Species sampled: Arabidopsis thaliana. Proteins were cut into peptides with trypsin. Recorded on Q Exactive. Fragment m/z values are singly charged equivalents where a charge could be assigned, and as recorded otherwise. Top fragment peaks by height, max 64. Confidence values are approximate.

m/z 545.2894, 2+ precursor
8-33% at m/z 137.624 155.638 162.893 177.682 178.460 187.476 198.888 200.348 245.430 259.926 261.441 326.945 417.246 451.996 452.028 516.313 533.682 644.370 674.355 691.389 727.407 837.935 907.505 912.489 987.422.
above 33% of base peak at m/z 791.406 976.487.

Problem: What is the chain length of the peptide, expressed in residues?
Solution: Peptide length = 9 residues.

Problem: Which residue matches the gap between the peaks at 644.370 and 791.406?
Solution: The gap comes to 147.036. The residue that fits is methionine (M) with oxidation, residue mass 147.035.

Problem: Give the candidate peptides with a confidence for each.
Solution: IGQM[Oxidation]VQIER (prob. 98%)

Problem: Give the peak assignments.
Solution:
m/z 417.246: y3
m/z 644.370: y5
m/z 791.406: y6
m/z 976.487: y8
m/z 727.407: y6-64
m/z 912.489: y8-64